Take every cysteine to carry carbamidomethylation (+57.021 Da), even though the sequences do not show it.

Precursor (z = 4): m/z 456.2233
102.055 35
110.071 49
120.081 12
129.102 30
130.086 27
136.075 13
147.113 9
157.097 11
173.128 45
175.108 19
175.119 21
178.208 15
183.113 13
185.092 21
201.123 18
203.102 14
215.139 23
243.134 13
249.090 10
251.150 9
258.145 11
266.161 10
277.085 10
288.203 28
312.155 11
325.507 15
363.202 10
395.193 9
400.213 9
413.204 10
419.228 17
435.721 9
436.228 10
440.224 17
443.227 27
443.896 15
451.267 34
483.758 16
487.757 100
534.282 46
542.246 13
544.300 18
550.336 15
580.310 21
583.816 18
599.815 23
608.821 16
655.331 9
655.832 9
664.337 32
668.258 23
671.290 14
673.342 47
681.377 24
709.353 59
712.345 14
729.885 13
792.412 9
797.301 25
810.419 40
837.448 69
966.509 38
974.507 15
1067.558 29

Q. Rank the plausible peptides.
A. M(+15.99)ESLEEIHKEEYLR - near certain

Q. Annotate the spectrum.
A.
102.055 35 imm. E
110.071 49 imm. H
120.081 12 ?
129.102 30 ?
130.086 27 ?
136.075 13 imm. Y
147.113 9 ?
157.097 11 ?
173.128 45 internal SL-CO
175.108 19 ?
175.119 21 y1
178.208 15 ?
183.113 13 internal SL-H2O
185.092 21 ?
201.123 18 internal SL
203.102 14 ?
215.139 23 internal LE-CO
243.134 13 internal LE
249.090 10 a2
251.150 9 internal IH
258.145 11 internal KE
266.161 10 internal HK
277.085 10 b2
288.203 28 y2
312.155 11 ?
325.507 15 y7^3+
363.202 10 y8^3+
395.193 9 ?
400.213 9 ?
413.204 10 b4-CH4SO
419.228 17 y6^2+
435.721 9 ?
436.228 10 ?
440.224 17 precursor-CH4SO^4+
443.227 27 ?
443.896 15 ?
451.267 34 y3
483.758 16 ?
487.757 100 y7^2+
534.282 46 ?
542.246 13 b5-CH4SO
544.300 18 y8^2+
550.336 15 ?
580.310 21 y4
583.816 18 ?
599.815 23 y9-H2O^2+
608.821 16 y9^2+
655.331 9 ?
655.832 9 ?
664.337 32 y10-H2O^2+
668.258 23 ?
671.290 14 b6-CH4SO
673.342 47 y10^2+
681.377 24 ?
709.353 59 y5
712.345 14 ?
729.885 13 y11^2+
792.412 9 ?
797.301 25 ?
810.419 40 ?
837.448 69 y6
966.509 38 ?
974.507 15 y7
1067.558 29 ?

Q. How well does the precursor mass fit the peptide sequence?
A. The theoretical value, m/z 456.2226, yields a relative error of +1.4 ppm.

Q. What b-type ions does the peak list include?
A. b2.